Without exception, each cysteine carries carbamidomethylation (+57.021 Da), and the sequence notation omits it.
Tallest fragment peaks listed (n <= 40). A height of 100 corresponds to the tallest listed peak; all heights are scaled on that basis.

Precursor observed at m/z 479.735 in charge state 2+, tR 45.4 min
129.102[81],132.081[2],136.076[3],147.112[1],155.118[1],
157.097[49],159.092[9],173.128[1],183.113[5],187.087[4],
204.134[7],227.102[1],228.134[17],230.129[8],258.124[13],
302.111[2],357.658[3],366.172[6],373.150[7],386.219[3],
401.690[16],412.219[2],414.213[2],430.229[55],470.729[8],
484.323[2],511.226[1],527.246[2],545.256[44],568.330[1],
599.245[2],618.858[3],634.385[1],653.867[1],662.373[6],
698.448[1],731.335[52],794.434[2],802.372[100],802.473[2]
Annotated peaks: 147.112 (y1+ +K), 204.134 (y2+ +G), 430.229 (y4+ +PE), 545.256 (y5+ +D), 731.335 (y6+ +W), 366.172 (y6++), 802.372 (y7+ +A), 401.690 (y7++), 157.097 (b2+ +GV), 228.134 (b3+ +A), 414.213 (b4+ +W), 412.219 (y4-H2O+), 527.246 (y5-H2O+), 357.658 (y6-NH3++), 511.226 (b5-H2O+), 129.102 (a2+), 386.219 (a4+), 470.729 (parent-H2O++), 227.102 (int(PE)), 230.129 (int(AW-CO)), 258.124 (int(AW)), 302.111 (int(WD)), 373.150 (int(AWD)), 159.092 (W immonium)
Possible peptides:
#1 GVAWDPEGK (near certain)
PTMs: none; Monoisotopic mass: 957.4556 Da; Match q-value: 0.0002; Measured neutral mass: 957.455 Da; Order not shown by the fragments: G1-V2, P6-E7

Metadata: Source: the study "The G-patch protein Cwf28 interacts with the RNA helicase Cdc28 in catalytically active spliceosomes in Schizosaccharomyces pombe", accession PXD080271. The sample comes from Schizosaccharomyces pombe. Experimental condition: strain: h- cwf28-TAP::KanMX4; genotype: Cwf28 C-terminally TAP-tagged; material: tandem affinity purification eluate from cells; treatment: bait: Cwf28-TAP; medium: YE + 5S, 32 °C; extract: tandem affinity purification, tryptic digest. The digest was prepared with trypsin. Which instrument and fragmentation? LTQ Orbitrap Elite and HCD.